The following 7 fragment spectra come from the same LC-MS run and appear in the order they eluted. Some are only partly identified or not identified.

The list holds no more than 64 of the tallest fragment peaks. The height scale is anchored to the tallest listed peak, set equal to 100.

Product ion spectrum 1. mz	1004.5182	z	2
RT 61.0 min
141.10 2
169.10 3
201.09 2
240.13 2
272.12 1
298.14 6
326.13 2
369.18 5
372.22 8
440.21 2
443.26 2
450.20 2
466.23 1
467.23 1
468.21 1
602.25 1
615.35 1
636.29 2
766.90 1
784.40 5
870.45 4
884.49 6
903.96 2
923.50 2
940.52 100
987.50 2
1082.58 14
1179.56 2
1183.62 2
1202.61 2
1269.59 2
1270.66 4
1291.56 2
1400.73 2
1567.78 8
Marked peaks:
b2	201.09
internal APA	240.13
b3	272.12
internal EAP	298.14
b4	369.18
y3	372.22
b5	440.21
y4	443.26
y6	615.35
y16++	784.40
y9	884.49
y19++	903.96
y11	1082.58
y12	1183.62
y13	1270.66
y16	1567.78
Proposed peptide: AEAPAPAESTPTPTATAAPQK selected as M+1 (90%)

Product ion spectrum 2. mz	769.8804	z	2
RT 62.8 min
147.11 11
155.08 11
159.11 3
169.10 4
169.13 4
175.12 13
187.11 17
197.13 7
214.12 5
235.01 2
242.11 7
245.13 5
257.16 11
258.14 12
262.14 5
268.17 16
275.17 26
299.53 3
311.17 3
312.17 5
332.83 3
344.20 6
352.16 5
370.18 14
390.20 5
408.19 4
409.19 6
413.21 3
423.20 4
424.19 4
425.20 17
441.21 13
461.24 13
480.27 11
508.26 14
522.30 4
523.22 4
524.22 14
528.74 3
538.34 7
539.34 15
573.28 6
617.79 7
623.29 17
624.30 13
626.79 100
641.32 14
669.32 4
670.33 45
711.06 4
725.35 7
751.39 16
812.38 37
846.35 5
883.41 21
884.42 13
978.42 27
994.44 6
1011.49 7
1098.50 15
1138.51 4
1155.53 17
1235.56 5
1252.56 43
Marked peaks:
y1	147.11
internal PG	155.08
a2	159.11
b2-H2O	169.10
internal VP-CO	169.13
b2	187.11
internal VP	197.13
internal PGS	242.11
y2-H2O	257.16
y2-NH3	258.14
b3-H2O	268.17
y2	275.17
internal PGSQ	370.18
y3	390.20
internal PGSQA	441.21
y4	461.24
y12-H2O++	617.79
y5	624.30
y12++	626.79
y6	725.35
y7	812.38
y8	883.41
y9-NH3	994.44
y9	1011.49
y10	1098.50
y11-NH3	1138.51
y11	1155.53
y12-NH3	1235.56
y12	1252.56
Proposed peptide: VSVPGSQASTYADQK selected as M+1 (99%)

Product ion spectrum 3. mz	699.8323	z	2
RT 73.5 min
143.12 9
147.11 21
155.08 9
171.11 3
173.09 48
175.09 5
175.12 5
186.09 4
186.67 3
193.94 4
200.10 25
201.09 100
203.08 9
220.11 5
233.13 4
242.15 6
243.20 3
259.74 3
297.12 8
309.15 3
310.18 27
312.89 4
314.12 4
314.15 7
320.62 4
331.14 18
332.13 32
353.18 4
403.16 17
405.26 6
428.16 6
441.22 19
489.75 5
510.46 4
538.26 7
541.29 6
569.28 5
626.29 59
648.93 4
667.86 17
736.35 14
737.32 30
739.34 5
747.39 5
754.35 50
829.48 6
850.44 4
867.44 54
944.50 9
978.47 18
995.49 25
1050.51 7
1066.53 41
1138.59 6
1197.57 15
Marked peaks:
y1	147.11
a2	173.09
internal MA-CO	175.09
internal QG	186.09
internal AQ	200.10
b2	201.09
internal MA	203.08
internal QL	242.15
y2	310.18
b3-H2O	314.12
internal MAQ	331.14
b3	332.13
b4	403.16
y3	441.22
y4	569.28
y5	626.29
y6-NH3	737.32
y6	754.35
y7	867.44
y8-NH3	978.47
y8	995.49
y9	1066.53
y10	1197.57
Proposed peptide: AEMAQLQGQMYK selected as M+1 (50%); or AEMAQIQGQMYK selected as M+1 (50%)
Mass alone cannot separate the I and L versions.

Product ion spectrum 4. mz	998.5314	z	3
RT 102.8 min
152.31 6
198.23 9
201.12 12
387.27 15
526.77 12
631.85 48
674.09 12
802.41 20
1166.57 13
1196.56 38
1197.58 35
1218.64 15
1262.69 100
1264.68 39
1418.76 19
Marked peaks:
b2	201.12
y3	387.27
y9++	526.77
y11++	631.85
y7	802.41
y11	1262.69
y13	1418.76
Proposed peptide: VTGATKPATM(+15.99)ETGLTVGVPLHINEGDVLR selected as M+1 (60%)

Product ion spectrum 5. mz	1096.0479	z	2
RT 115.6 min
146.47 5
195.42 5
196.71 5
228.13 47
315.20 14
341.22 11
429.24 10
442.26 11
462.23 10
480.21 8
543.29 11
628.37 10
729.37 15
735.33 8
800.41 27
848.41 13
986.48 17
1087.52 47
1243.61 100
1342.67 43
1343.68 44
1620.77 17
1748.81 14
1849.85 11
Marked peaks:
b2	228.13
y3	315.20
b3	341.22
y4	429.24
b4	442.26
y5	543.29
y6	729.37
y7	800.41
b7	848.41
y9	986.48
y10	1087.52
y12	1243.61
y13	1342.67
y13 isotope	1343.68
y16	1748.81
y17	1849.85
Proposed peptide: INITENYVGVTGEAWNNPAK selected as M+1 (99%)

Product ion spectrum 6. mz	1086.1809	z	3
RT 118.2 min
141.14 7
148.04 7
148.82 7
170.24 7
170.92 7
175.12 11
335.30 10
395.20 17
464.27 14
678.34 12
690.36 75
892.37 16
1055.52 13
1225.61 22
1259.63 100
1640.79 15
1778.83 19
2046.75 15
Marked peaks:
y1	175.12
y4	464.27
y6	690.36
b9	1055.52
y12	1259.63
Proposed peptide: LLQQQMQGQQQEDYGGYPNSTGLPEAAFR selected as M+2 (60%)

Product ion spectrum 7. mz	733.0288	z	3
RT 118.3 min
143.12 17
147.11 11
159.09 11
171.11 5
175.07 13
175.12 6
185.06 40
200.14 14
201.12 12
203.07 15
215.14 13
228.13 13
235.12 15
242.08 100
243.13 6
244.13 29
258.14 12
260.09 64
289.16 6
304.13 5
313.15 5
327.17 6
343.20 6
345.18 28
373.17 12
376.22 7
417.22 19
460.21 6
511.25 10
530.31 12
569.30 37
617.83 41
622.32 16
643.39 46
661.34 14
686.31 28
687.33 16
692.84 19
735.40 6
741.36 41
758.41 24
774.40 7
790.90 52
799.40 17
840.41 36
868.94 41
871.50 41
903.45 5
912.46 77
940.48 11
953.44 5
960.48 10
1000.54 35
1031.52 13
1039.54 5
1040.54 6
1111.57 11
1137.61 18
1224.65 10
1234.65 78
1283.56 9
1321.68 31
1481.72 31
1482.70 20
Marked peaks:
internal GL-CO	143.12
internal GL	171.11
a2	175.07
y1	175.12
b2-H2O	185.06
internal LS	201.12
b2	203.07
internal EL-CO	215.14
internal PH	235.12
b3-H2O	242.08
internal EL	243.13
internal SGV	244.13
internal SGL	258.14
b3	260.09
y2	289.16
internal SGVV	343.20
a4	345.18
b4	373.17
y3	417.22
b5	460.21
y4	530.31
y9++	569.30
y10++	617.83
y5	643.39
y11++	661.34
y12++	741.36
y6	758.41
y13++	790.90
y15++	868.94
y7	871.50
y16-H2O++	903.45
y16++	912.46
y17-NH3++	960.48
y8	1000.54
y9	1137.61
y10	1234.65
y11	1321.68
y12	1481.72
Proposed peptide: DSGLSGVVC(+57.02)SPHELDLLQNR selected as M+1 (99%)

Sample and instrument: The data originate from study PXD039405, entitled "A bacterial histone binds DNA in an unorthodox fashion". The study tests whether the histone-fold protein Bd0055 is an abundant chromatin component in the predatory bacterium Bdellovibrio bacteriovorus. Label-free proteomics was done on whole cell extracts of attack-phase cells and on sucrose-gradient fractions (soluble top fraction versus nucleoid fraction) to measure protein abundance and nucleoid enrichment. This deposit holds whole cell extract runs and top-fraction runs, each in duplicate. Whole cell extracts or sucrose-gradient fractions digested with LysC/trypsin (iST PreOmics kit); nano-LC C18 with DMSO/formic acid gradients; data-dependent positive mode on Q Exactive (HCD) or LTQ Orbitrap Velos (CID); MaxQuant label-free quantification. The sample: organism: Bdellovibrio bacteriovorus; material: cells; extract: whole cell extract; method: Q Exactive, HCD, 120 min gradient. The protein sample was treated with trypsin for digestion. Fragmented using HCD.